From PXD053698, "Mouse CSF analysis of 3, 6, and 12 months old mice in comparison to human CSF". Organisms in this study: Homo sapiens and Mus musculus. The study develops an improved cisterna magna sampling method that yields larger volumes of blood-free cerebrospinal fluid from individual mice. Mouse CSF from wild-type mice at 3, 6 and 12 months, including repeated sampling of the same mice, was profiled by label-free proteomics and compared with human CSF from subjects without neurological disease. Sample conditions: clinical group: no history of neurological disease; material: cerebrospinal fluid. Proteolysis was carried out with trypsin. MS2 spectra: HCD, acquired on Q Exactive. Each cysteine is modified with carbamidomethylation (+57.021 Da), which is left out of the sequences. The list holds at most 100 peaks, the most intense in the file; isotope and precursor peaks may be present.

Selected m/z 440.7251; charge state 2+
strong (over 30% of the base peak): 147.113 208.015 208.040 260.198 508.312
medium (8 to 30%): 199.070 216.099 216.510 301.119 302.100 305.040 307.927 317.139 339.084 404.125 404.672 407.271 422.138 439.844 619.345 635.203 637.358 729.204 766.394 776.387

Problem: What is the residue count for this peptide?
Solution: 7 amino acid residues.

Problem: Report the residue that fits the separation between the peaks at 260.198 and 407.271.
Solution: Gap of 147.073 observed, consistent with residue mass 147.068 for phenylalanine (F).

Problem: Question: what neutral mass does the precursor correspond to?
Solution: 879.436 Da, which is the difference m/z − 1.00728 multiplied by 2.

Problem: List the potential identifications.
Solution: NEETFLK (prob. 99%)

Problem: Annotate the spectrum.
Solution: 147.113 is y1 | 260.198 is y2 | 407.271 is y3 | 508.312 is y4 | 637.358 is y5 | 766.394 is y6 | 619.345 is y5-H2O | 216.099 is a2